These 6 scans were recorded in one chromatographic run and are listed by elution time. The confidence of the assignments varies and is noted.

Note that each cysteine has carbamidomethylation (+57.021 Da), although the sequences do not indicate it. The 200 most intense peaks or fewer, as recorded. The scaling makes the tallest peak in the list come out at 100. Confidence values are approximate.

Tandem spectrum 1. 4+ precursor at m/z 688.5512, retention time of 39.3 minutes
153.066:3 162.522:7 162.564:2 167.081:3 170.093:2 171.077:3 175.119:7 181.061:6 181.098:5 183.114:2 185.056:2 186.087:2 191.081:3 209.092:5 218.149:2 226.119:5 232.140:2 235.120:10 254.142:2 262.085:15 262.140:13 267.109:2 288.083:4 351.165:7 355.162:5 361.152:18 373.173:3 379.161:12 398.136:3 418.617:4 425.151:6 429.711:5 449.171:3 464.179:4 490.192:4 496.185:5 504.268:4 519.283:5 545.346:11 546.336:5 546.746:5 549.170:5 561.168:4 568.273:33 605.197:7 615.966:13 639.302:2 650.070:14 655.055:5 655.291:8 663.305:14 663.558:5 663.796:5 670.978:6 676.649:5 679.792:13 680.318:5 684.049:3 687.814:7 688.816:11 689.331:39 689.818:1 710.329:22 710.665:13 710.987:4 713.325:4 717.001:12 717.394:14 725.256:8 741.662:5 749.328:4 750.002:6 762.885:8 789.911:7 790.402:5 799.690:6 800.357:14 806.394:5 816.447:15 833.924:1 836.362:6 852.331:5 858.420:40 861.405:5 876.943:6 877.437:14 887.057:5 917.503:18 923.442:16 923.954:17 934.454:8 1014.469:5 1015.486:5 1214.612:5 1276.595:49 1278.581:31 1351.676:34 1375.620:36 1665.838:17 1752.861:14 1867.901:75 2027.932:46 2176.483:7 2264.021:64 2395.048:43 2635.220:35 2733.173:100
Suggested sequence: QPS(+79.97)TETCDSSNIHEVKPEQIEDK [55%]; alternatively QPST(+79.97)ETCDSSNIHEVKPEQIEDK [40%]
Positional isomers that this scan does not fully resolve.
Observed mass: 2750.176 Da
Ion assignments for the leading candidate: y2 262.140; y4 504.268; y7 858.420; y7^2+ 429.711; y10 1214.612; y11 1351.676; y13^2+ 789.911; y14 1665.838; y15 1752.861; y15^2+ 876.943; y16 1867.901; y16^2+ 934.454; y17 2027.932; y17^2+ 1014.469; y17^3+ 676.649; y18^3+ 710.329; b2 226.119; y3-H2O 373.173; b2-NH3 209.092; b5-H2O 605.197; prec-H2O^4+ 684.049; int PEQ 355.162; y18^3+ 13C 710.665

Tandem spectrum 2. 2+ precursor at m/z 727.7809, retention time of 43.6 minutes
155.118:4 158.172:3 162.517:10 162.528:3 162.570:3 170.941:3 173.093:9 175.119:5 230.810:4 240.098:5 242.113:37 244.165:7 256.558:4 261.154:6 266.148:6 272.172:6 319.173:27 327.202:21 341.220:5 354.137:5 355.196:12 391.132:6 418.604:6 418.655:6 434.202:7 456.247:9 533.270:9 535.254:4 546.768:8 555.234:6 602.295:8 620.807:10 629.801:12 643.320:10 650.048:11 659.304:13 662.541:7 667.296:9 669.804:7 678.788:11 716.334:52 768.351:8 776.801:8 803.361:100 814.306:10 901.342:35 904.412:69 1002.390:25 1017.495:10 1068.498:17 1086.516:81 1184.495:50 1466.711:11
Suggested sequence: TAS(+79.97)LTSGGS(+79.97)VDGSR [99%]
Calculated monoisotopic mass: 1453.5487 Da; Error: -1.0 ppm; Intensity explained: 59%; Observed mass: 1453.547 Da
Ion assignments: y1 175.119; y3 319.173; y4 434.202; y5 533.270; y8 814.306; y9 901.342; y10 1002.390; b2 173.093; y6-H3PO4 602.295; y8-H3PO4 716.334; y9-H3PO4 803.361; y10-H3PO4 904.412; y11-H3PO4 1017.495; y12-H3PO4 1184.495; b3-H3PO4 242.113; b4-H3PO4 355.196; b5-H3PO4 456.247; prec-H3PO4^2+ 678.788

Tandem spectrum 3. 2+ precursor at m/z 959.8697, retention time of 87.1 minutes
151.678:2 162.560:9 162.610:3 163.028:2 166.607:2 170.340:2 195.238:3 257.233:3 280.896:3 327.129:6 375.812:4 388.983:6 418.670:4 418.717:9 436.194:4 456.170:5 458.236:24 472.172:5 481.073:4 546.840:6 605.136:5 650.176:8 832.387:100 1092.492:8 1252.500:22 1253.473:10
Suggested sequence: S(+79.97)QEELCEMPGGYPGER [90%]
Calculated monoisotopic mass: 1917.7274 Da; Error: -1.3 ppm; Intensity explained: 63%; Observed mass: 1917.725 Da
Ion assignments: y4 458.236; y8 832.387; y10 1092.492; y11 1252.500; b3-H3PO4 327.129; b4-H3PO4 456.170

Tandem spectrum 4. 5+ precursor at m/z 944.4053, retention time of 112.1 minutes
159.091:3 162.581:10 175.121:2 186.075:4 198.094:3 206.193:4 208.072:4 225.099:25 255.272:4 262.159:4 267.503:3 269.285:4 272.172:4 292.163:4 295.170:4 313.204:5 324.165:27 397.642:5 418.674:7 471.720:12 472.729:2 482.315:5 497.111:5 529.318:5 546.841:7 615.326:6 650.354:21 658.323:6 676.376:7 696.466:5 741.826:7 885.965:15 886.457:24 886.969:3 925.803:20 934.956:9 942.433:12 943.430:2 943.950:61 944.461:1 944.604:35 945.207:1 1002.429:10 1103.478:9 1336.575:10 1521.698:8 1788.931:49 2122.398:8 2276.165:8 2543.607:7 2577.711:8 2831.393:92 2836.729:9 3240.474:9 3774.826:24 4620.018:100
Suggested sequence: SHVYKPDDPYLADDMHCAVS(+79.97)DSEAYHLGQEETDWFEKPR [35%]; alternatively SHVYKPDDPYLADDMHCAVSDS(+79.97)EAYHLGQEETDWFEKPR [30%]; alternatively SHVYKPDDPYLADDMHCAVSDSEAY(+79.97)HLGQEETDWFEKPR [20%]
Positional isomers that this scan does not fully resolve.
Observed mass: 4716.990 Da
Ion assignments for the leading candidate: y1 175.121; y2 272.172; y5 676.376; y12 1521.698; b2 225.099; b3 324.165; b5 615.326; b8 942.433; b8^2+ 471.720; b11^2+ 658.323; imm. W 159.091; b8 13C 943.430

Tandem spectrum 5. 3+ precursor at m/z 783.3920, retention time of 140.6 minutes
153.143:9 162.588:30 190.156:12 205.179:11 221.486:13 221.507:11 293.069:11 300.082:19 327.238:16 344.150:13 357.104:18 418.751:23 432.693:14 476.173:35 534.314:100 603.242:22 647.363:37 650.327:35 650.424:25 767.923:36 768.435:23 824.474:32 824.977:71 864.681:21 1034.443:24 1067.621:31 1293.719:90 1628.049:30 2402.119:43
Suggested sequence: S(+79.97)DDGFVLAGLPEPPKPVAPSFK [90%]
Calculated monoisotopic mass: 2347.1501 Da; Error: +1.7 ppm; Intensity explained: 41%; Observed mass: 2347.154 Da
Ion assignments: y10 1067.621; y10^2+ 534.314; y12 1293.719; y12^2+ 647.363; y16^2+ 824.474; b3-H3PO4 300.082; b4-H3PO4 357.104; b6-H3PO4 603.242

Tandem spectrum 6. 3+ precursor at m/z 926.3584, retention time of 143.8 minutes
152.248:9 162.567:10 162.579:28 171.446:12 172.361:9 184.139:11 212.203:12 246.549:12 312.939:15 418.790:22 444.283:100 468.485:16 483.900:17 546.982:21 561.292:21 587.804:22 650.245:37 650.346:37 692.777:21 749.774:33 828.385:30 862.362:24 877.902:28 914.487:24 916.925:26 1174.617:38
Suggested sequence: QGS(+79.97)IDSDMEDS(+79.97)DYPYNENIPSIK [15%]; alternatively QGSIDS(+79.97)DMEDS(+79.97)DYPYNENIPSIK [15%]; alternatively QGS(+79.97)IDS(+79.97)DMEDSDYPYNENIPSIK [15%]; alternatively QGS(+79.97)IDSDMEDSDY(+79.97)PYNENIPSIK [5%]
Positional isomers that this scan does not fully resolve.
Observed mass: 2776.053 Da
Ion assignments for the leading candidate: y4 444.283; y8 914.487; y10 1174.617; y10^2+ 587.804

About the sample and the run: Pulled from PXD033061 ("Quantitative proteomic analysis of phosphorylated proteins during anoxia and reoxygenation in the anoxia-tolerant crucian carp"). The material is from Carassius carassius. Proteins were digested with trypsin. The instrument used was Q Exactive.